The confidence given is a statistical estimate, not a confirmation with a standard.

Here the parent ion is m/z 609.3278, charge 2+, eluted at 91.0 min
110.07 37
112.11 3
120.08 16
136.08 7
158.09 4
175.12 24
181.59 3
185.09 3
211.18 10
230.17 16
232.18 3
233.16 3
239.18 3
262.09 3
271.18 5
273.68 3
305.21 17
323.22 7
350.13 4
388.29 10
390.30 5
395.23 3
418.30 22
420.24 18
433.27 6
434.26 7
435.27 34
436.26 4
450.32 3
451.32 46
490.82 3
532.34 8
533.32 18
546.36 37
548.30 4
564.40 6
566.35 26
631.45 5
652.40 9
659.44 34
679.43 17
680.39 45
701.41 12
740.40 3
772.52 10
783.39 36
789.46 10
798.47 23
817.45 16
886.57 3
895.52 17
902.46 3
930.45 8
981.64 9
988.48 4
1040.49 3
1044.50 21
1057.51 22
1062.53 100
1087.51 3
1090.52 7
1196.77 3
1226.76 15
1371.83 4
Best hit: [+304.2071]-EFSDFLR [80%]
Identified fragments:
120.08 immonium F
158.09 y_1-NH3
175.12 y_1
271.18 y_2-NH3
305.21 cleaved tag
434.26 b_1
435.27 y_3
783.39 b_4
902.46 a_5
930.45 b_5

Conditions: The sample analysed here came from Mus musculus. Cell lysis in SDS/TEAB, S-trap trypsin digestion, TMTpro labelling, basic pH fractionation into 12 concatenated fractions; part analysed as total proteome, rest Fe-NTA phosphopeptide enriched; nanoLC C18 120 min gradient, Orbitrap Eclipse DDA. Experimental condition: material: chondrocytes; extract: total protein (unenriched); fraction: 04. Protease used: trypsin.